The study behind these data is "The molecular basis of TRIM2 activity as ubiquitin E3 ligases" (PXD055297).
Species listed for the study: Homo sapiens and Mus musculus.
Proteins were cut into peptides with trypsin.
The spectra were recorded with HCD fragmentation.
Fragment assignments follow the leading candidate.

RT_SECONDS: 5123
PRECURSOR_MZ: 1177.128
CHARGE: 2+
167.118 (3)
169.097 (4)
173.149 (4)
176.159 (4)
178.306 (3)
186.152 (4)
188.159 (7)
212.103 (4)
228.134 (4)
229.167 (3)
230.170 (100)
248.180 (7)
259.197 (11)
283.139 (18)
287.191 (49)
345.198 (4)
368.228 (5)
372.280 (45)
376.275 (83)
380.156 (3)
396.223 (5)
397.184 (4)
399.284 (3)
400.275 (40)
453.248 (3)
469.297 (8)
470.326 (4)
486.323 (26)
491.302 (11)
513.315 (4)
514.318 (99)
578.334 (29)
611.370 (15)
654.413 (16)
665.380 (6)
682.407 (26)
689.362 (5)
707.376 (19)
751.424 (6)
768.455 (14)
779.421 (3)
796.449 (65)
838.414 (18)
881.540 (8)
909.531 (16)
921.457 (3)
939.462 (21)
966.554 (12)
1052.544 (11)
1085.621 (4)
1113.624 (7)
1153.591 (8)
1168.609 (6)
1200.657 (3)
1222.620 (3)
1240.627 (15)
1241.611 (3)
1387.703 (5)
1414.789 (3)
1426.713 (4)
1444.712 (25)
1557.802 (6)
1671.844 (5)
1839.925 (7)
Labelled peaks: int. PA (169.097); int. NP (212.103); int. IN (228.134); tag ion (230.170); a1 (259.197); int. NPA (283.139); b1 (287.191); a2 (372.280); y1 (376.275); int. INPA (396.223); int. NPAN (397.184); b2 (400.275); int. PANIG (453.248); a3 (486.323); y2 (491.302); b3 (514.318); y3 (578.334); b4 (611.370); a5 (654.413); b5-NH3 (665.380); b5 (682.407); y4-H2O (689.362); y4 (707.376); a6 (768.455); b6-NH3 (779.421); b6 (796.449); y5 (838.414); a7 (881.540); b7 (909.531); y6-H2O (921.457); y6 (939.462); b8 (966.554); y7 (1052.544); b9 (1113.624); y8 (1153.591); p-NH3 2+ (1168.609); b10 (1200.657); y9-H2O (1222.620); y9 (1240.627); y10 (1387.703); b12 (1414.789); y11-H2O (1426.713); y11 (1444.712); y12 (1557.802); y13 (1671.844); y15 (1839.925)
Interpretation: [+229.1629]-GINPANIGFSTLTMESDK[+229.1629], probability 0.99
Modifications: a TMT 6/10/11-plex tag on the N-terminus and a TMT 6/10/11-plex tag on K18 | Elemental formula: C97[13C]8H171N23[15N]2O33S | Explained intensity: 92% | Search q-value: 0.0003 | Residues whose order the peaks leave open: none